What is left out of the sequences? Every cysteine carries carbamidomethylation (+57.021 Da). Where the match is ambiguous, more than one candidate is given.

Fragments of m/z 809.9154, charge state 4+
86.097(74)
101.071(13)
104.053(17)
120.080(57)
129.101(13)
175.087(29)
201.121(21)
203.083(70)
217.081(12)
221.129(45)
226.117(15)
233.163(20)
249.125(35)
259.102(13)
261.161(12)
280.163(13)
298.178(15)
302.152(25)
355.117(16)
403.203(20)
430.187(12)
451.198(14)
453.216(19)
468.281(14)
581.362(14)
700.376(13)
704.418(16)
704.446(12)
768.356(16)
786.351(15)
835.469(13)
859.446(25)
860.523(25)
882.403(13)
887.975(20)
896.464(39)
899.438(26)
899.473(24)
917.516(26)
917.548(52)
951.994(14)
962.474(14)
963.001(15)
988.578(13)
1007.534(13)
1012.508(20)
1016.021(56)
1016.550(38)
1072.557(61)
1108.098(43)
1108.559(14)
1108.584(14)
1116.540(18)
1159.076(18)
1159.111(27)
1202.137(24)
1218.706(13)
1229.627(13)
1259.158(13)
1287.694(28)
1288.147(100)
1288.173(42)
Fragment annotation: 951.994 y15(2+); 1016.021 y16(2+); 1072.557 y17(2+); 1108.098 y18(2+); 1202.137 y20(2+); 1259.158 y21(2+); 896.464 y23(3+); 203.083 b2; 302.152 b3; 403.203 b4; 1007.534 y16-NH3(2+); 175.087 a2; 259.102 int. GNS; 451.198 int. FTAM; 86.097 immonium L/I; 101.071 immonium Q; 104.053 immonium M; 120.080 immonium F
Best candidate: MAVTFIGNSTAIQELFKRISEQFTAMFR 90%
Molecular formula: C146H230N38O41S2 | Calculated mass: 3235.6522 Da | Intensity explained: 38% | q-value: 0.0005 | Protein match: Tubulin beta chain (TUBB, P07437) | Position in protein: 363-390 | Taxon: Homo sapiens | Residues whose order the peaks leave open: M1-A2, I6-G7, S9-T10, E14-R28

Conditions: Source organism: Homo sapiens. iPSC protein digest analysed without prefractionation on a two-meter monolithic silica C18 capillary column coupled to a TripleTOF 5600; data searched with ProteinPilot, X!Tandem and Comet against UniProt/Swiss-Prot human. Recorded for this sample: strain: 414C2 induced pluripotent stem cell line; material: cells. Proteins were subjected to digestion with trypsin. Source instrument: TripleTOF 5600.